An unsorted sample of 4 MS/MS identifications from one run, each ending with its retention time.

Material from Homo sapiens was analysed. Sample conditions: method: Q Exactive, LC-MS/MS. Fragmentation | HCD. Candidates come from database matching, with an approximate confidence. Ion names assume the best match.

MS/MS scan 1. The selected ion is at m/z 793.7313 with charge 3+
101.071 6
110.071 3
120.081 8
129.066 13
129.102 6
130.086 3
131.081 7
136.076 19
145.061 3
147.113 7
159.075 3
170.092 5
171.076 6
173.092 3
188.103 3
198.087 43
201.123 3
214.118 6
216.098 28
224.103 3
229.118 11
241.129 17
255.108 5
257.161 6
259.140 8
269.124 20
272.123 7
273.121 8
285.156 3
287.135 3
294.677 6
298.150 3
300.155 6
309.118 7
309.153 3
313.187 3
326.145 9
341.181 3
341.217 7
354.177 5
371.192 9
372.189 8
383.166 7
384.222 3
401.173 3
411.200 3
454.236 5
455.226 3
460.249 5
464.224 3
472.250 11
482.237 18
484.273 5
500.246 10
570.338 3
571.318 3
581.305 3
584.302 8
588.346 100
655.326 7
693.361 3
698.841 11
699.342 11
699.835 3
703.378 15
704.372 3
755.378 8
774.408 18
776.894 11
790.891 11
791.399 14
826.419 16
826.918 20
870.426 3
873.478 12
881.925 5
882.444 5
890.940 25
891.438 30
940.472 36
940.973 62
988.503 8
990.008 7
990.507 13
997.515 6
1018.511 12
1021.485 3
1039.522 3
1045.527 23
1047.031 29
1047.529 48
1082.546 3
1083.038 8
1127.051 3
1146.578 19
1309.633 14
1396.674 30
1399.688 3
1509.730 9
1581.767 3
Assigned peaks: 147.113 (y1), 588.346 (y5), 294.677 (y5++), 703.378 (y6), 774.408 (y7), 873.478 (y8), 988.503 (y9), 1045.527 (y10), 1146.578 (y11), 1309.633 (y12), 655.326 (y12++), 1396.674 (y13), 698.841 (y13++), 1509.730 (y14), 755.378 (y14++), 790.891 (y15++), 826.419 (y16++), 890.940 (y17++), 940.472 (y18++), 990.008 (y19++), 1018.511 (y20++), 1047.031 (y21++), 1082.546 (y22++), 129.066 (b2), 216.098 (b3), 287.135 (b4), 401.173 (b6), 500.246 (b7), 870.426 (b11), 129.102 (y1-H2O), 130.086 (y1-NH3), 570.338 (y5-H2O), 571.318 (y5-NH3), 881.925 (y17-H2O++), 198.087 (b3-H2O), 269.124 (b4-H2O), 326.145 (b5-H2O), 383.166 (b6-H2O), 482.237 (b7-H2O), 581.305 (b8-H2O), 101.071 (a2), 188.103 (a3), 259.140 (a4), 472.250 (a7), 131.081 (internal SA-CO), 145.061 (internal GS), 159.075 (internal SA), 201.123 (internal IS), 214.118 (internal GGV), 229.118 (internal VE), 272.123 (internal EAA), 273.121 (internal GSAG), 285.156 (internal AGGV), 300.155 (internal VEA), 313.187 (internal GGVV), 371.192 (internal VEAA), 136.076 (immonium Y), 699.342 (y13++ 13C), 791.399 (y15++ 13C), 826.918 (y16++ 13C), 891.438 (y17++ 13C), 940.973 (y18++ 13C), 990.507 (y19++ 13C), 1047.529 (y21++ 13C)
Candidates:
1. AGSAGGVVEAAISYTGDVADPSRTK (confidence 99%)
Retention time: 148.8 min

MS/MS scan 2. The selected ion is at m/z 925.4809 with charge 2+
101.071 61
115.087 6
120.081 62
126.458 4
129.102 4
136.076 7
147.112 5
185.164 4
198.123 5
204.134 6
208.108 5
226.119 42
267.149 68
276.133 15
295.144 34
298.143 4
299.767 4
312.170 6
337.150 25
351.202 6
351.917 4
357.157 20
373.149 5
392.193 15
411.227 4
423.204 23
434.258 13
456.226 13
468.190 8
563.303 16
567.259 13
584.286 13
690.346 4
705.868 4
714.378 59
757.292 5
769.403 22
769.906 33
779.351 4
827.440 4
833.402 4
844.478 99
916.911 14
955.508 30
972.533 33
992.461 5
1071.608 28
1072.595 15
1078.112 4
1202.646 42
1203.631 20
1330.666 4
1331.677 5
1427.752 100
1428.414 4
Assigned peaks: 147.112 (y1), 434.258 (y4), 563.303 (y5), 844.478 (y8), 972.533 (y9), 1071.608 (y10), 1202.646 (y11), 1427.752 (y13), 714.378 (y13++), 295.144 (b2), 423.204 (b3), 779.351 (b6), 129.102 (y1-H2O), 827.440 (y8-NH3), 955.508 (y9-NH3), 705.868 (y13-NH3++), 769.403 (y14-H2O++), 769.906 (y14-NH3++), 267.149 (a2), 198.123 (internal QP-CO), 226.119 (internal QP), 276.133 (internal FQ), 357.157 (internal PQM), 456.226 (internal PQMV), 584.286 (internal PQMVQ), 101.071 (immonium Q), 120.081 (immonium F)
Candidates:
1. FFQPQMVQPALESSLK (confidence 99%)
Retention time: 158.5 min

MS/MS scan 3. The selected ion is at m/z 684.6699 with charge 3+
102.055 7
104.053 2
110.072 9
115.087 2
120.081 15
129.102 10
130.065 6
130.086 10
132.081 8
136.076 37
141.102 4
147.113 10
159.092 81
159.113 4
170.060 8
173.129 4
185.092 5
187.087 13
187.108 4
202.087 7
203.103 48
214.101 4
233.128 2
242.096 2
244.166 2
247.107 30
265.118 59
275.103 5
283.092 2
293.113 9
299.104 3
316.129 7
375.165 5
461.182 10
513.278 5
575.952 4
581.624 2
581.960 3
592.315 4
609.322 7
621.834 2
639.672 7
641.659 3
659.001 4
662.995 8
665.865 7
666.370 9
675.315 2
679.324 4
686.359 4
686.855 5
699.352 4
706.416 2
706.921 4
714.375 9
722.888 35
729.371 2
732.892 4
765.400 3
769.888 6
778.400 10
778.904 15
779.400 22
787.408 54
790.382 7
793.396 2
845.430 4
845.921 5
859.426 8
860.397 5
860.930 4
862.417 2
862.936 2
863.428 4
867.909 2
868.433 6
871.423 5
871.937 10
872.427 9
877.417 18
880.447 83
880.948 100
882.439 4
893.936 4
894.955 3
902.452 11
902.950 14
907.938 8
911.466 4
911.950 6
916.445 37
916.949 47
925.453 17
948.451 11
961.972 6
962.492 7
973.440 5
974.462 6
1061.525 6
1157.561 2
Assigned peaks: 203.103 (y2), 790.382 (y7), 877.417 (y8), 948.451 (y9), 1061.525 (y10), 609.322 (y11++), 665.865 (y12++), 722.888 (y13++), 787.408 (y14++), 880.447 (y15++), 961.972 (y16++), 641.659 (y16+++), 293.113 (b2), 868.433 (b14++), 925.453 (b15++), 185.092 (y2-H2O), 860.397 (y8-NH3), 714.375 (y13-NH3++), 778.904 (y14-NH3++), 871.937 (y15-NH3++), 275.103 (b2-H2O), 461.182 (b3-H2O), 1157.561 (b9-H2O), 729.371 (b12-H2O++), 859.426 (b14-H2O++), 916.445 (b15-H2O++), 916.949 (b15-NH3++), 102.055 (a1), 265.118 (a2), 316.129 (internal WE), 375.165 (internal PYN), 513.278 (internal ENLR), 136.076 (immonium Y), 159.092 (immonium W), 666.370 (y12++ 13C), 779.400 (y14-NH3++ 13C), 880.948 (y15++ 13C)
Candidates:
1. EYWENLRIASGRPYNPS (confidence 99%)
Retention time: 107.2 min

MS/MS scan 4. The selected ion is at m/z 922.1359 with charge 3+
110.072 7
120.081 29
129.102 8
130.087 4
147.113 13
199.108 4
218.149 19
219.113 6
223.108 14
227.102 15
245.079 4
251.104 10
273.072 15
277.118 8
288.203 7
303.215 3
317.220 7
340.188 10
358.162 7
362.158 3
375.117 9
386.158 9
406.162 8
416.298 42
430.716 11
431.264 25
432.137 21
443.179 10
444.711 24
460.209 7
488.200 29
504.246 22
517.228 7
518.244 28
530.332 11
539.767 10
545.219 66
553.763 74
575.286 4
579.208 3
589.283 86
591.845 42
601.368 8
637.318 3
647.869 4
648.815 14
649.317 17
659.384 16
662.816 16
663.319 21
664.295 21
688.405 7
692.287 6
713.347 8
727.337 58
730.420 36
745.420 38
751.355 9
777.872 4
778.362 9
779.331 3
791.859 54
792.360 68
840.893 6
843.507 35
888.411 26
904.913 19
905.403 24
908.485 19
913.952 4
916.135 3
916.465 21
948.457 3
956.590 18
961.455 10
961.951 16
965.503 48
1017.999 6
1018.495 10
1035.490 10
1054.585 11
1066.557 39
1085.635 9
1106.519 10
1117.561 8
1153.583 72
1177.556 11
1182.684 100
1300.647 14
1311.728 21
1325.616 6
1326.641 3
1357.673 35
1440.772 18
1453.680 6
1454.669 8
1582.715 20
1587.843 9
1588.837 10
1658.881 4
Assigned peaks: 147.113 (y1), 303.215 (y2), 416.298 (y3), 659.384 (y5), 730.420 (y6), 843.507 (y7), 956.590 (y8), 1085.635 (y9), 1182.684 (y10), 591.845 (y10++), 1311.728 (y11), 1440.772 (y12), 1587.843 (y13), 1658.881 (y14), 251.104 (b2), 637.318 (b5), 751.355 (b7), 888.411 (b8), 444.711 (b8++), 1035.490 (b9), 518.244 (b9++), 1106.519 (b10), 553.763 (b10++), 1177.556 (b11), 589.283 (b11++), 662.816 (b12++), 1453.680 (b13), 727.337 (b13++), 1582.715 (b14), 791.859 (b14++), 904.913 (b16++), 961.455 (b17++), 1017.999 (b18++), 129.102 (y1-H2O), 130.087 (y1-NH3), 1300.647 (b23-H2O++), 223.108 (a2), 916.135 (p-H2O+++), 916.465 (p-NH3+++), 199.108 (internal EP-CO), 219.113 (internal FA), 227.102 (internal EP), 277.118 (internal FE), 340.188 (internal PEL), 406.162 (internal FEE), 110.072 (immonium H), 120.081 (immonium F), 663.319 (b12++ 13C), 792.360 (b14++ 13C), 961.951 (b17++ 13C), 1018.495 (b18++ 13C), 1588.837 (y13 13C)
Candidates:
1. SYMVRGGHFAAFEEPELLAQDIRK (confidence 99%)
Retention time: 143.6 min